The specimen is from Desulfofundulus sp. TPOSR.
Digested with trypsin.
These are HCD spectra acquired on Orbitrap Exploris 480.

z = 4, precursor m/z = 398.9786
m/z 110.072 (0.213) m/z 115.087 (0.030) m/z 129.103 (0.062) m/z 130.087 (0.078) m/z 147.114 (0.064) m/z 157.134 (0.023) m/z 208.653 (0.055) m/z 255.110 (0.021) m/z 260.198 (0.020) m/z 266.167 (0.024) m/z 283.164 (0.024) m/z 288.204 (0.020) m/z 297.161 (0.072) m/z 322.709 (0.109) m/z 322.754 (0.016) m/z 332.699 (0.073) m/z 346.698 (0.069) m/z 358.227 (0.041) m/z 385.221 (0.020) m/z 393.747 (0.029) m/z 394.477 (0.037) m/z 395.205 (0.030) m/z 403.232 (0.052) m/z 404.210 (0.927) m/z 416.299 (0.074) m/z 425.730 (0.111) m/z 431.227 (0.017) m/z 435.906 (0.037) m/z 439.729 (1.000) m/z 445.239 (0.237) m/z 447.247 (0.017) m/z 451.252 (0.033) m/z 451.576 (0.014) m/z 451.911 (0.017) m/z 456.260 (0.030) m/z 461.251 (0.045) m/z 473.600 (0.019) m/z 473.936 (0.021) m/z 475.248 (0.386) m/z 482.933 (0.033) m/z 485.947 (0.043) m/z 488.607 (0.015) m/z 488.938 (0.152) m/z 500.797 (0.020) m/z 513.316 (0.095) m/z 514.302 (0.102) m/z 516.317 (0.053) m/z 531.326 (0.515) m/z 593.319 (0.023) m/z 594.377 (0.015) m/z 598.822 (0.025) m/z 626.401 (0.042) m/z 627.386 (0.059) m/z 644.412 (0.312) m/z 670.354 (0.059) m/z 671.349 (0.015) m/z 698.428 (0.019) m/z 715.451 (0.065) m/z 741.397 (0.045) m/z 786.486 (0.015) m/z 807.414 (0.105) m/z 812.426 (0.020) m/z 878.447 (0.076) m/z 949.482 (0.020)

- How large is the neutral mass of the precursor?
  In daltons, 1591.885, from (m/z − 1.00728) × 4.

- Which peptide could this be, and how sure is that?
  HGRLEVDAALDRLK (firm, 99%)

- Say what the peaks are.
  imm(H) = 110.072 | y1-18 = 129.103 | y1-17 = 130.087 | y1 = 147.114 | y3^2+ = 208.653 | y2 = 260.198 | y4^2+ = 266.167 | b5^2+ = 297.161 | y5^2+ = 322.709 | b6^2+ = 346.698 | y6^2+ = 358.227 | internal LDR = 385.221 | y7^2+ = 393.747 | precursor-18^4+ = 394.477 | b7-18^2+ = 395.205 | b7^2+ = 404.210 | y3 = 416.299 | b8^2+ = 439.729 | b12^3+ = 445.239 | b4-17 = 447.247 | internal GRLE = 456.260 | b9^2+ = 475.248 | b13^3+ = 482.933 | y13^3+ = 485.947 | y9^2+ = 500.797 | y4-18 = 513.316 | y4-17 = 514.302 | y4 = 531.326 | b5 = 593.319 | y5-18 = 626.401 | y5-17 = 627.386 | y5 = 644.412 | y6-17 = 698.428 | y6 = 715.451 | y7 = 786.486 | b7 = 807.414 | b8 = 878.447 | b9 = 949.482

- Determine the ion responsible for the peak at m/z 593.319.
  At m/z 593.319 the ion is b5, which denotes the first 5 residues (HGRLE), charge 1+.

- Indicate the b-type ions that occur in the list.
  b5, b6, b7, b8, b9, b12 and b13.